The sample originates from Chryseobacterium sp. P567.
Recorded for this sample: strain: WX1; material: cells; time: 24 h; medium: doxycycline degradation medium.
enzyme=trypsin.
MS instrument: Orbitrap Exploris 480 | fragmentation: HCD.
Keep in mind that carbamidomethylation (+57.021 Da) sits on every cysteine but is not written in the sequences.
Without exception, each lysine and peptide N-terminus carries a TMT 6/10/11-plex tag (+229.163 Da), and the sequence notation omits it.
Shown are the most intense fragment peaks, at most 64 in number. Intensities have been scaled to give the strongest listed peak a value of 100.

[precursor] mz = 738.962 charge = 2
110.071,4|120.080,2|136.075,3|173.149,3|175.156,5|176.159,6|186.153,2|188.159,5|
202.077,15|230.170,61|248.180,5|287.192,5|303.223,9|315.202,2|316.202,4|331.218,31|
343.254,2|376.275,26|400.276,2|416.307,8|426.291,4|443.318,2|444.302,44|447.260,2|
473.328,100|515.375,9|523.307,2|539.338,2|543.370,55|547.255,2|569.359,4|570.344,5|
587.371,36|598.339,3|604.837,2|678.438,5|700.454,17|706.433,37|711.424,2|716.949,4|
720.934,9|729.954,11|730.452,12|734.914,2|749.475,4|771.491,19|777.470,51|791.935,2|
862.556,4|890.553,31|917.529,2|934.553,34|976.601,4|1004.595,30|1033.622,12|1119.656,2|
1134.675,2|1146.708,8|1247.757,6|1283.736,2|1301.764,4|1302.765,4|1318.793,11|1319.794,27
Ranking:
  TLVYAINPK 0.99
Modified residues: only the fixed ones
Calculated monoisotopic mass: 1475.9117 Da
Bond coverage: 8 of 8
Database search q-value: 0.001
Observed mass: 1475.909 Da
Identified fragments: 376.275 -> y1, 473.328 -> y2, 587.371 -> y3, 700.454 -> y4, 771.491 -> y5, 934.553 -> y6, 1033.622 -> y7, 1146.708 -> y8, 331.218 -> b1, 444.302 -> b2, 543.370 -> b3, 706.433 -> b4, 777.470 -> b5, 890.553 -> b6, 1004.595 -> b7, 569.359 -> y3-H2O, 570.344 -> y3-NH3, 917.529 -> y6-NH3, 426.291 -> b2-H2O, 303.223 -> a1, 416.307 -> a2, 515.375 -> a3, 678.438 -> a4, 749.475 -> a5, 862.556 -> a6, 976.601 -> a7, 729.954 -> p-H2O^2, 730.452 -> p-NH3^2, 447.260 -> internal LVYA, 136.075 -> immonium Y, 230.170 -> tag ion